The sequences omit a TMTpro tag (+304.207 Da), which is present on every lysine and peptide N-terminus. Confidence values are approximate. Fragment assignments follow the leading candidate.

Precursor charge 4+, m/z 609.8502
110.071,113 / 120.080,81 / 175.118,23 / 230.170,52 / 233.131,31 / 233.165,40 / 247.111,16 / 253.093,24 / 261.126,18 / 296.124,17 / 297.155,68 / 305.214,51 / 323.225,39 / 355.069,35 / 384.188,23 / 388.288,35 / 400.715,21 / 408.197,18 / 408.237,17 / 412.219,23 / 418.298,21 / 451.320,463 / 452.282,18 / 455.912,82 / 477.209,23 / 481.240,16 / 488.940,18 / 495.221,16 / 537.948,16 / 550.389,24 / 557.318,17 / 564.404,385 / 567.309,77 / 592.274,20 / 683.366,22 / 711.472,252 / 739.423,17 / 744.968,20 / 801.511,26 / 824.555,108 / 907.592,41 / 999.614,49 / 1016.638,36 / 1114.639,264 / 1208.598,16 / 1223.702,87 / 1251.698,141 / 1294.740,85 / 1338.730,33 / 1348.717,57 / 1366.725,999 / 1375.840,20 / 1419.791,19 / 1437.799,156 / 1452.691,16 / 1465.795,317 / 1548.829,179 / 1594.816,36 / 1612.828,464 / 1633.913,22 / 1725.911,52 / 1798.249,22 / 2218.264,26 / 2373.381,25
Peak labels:
| m/z | ion |
|---|---|
| 110.071 | Imm-H |
| 120.080 | Imm-F |
| 233.131 | internal M(ox)L-CO |
| 247.111 | internal VM(ox) |
| 253.093 | internal DH |
| 261.126 | internal M(ox)L |
| 305.214 | tag ion |
| 408.197 | internal M(ox)LF |
| 451.320 | y(1) |
| 452.282 | b(1) |
| 564.404 | y(2) |
| 567.309 | b(2) |
| 711.472 | y(3) |
| 824.555 | y(4) |
| 907.592 | y(5)-CH4SO |
| 999.614 | b(3) |
| 1114.639 | b(4) |
| 1223.702 | a(5) |
| 1251.698 | b(5) |
| 1338.730 | a(6) |
| 1348.717 | b(6)-H2O |
| 1366.725 | b(6) |
| 1437.799 | a(7) |
| 1465.795 | b(7) |
| 1548.829 | b(8)-CH4SO |
| 1594.816 | b(8)-H2O |
| 1612.828 | b(8) |
| 1725.911 | b(9) |
Likeliest peptide: FDKDHDVM(ox)LFLK (secure)
Formula: C94[13C]21H181N19[15N]6O29S | Calculated mass: 2435.3704 Da | Intensity explained: 82% | Bond coverage: 11 of 11 | Source protein: Ubiquitin carboxyl-terminal hydrolase 7 (Usp7, Q6A4J8) | Position in protein: 680-691 | Neutral mass: 2435.372 Da | Residues the ladder does not order: none

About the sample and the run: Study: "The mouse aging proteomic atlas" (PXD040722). Material from Mus musculus was analysed. Digestion protease: trypsin. The data come from Orbitrap Fusion Lumos.